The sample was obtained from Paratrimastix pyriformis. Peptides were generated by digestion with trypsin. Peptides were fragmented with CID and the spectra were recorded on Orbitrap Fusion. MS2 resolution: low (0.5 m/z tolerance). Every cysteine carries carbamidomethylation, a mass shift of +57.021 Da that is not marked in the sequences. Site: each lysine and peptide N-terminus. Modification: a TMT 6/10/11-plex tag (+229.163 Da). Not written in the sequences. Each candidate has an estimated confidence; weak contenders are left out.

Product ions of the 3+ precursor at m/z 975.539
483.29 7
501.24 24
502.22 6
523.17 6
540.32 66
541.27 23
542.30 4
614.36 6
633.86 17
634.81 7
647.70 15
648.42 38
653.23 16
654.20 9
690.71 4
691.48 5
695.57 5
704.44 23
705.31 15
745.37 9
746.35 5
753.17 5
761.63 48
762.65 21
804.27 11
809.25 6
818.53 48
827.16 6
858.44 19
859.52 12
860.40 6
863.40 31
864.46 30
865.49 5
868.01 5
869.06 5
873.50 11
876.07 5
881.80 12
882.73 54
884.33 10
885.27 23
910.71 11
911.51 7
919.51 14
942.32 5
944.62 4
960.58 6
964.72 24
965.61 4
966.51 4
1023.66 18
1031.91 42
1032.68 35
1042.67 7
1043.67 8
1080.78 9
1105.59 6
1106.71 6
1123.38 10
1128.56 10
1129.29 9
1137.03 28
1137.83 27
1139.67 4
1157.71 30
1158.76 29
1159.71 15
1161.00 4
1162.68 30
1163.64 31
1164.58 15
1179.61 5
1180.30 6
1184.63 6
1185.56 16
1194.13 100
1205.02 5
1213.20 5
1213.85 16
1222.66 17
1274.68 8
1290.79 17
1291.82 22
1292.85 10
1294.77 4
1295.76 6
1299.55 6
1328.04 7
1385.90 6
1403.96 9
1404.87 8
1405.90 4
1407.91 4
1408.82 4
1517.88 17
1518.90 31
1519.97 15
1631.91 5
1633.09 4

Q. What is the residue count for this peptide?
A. 25 residues in total.

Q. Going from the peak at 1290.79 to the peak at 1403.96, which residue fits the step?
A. Observed 113.17, residue mass 113.08, matched to leucine or isoleucine (L/I).

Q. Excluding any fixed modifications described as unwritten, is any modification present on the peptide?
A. No, none.

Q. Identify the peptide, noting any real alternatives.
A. VGDIMLIADHINLQGQNPLIGPNPR, very strong

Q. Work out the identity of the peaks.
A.
mz,ion
540.32,y5
653.23,y6 +I
863.40,y8 +PL
1105.59,y10 +QN
1162.68,y11 +G
1290.79,y12 +Q
1403.96,y13 +L
1517.88,y14 +N
884.33,y16(2+) +HI
501.24,b3 +VGD
614.36,b4 +I
745.37,b5 +M
858.44,b6 +L
1042.67,b8 +IA
1157.71,b9 +D
1294.77,b10 +H
1407.91,b11 +I
704.44,b11(2+)
761.63,b12(2+) +N
881.80,b14(2+) +LQ
910.71,b15(2+) +G
1031.91,b17(2+) +QN
1137.03,b19(2+) +PL
960.58,y9-NH3
1139.67,b9-H2O
502.22,b3 isotope
541.27,y5 isotope
654.20,y6 isotope
746.35,b5 isotope
859.52,b6 isotope
1404.87,y13 isotope
1408.82,b11 isotope

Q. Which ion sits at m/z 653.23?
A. The peak at m/z 653.23 comes from y6, that is, the last 6 residues (IGPNPR), charge 1+.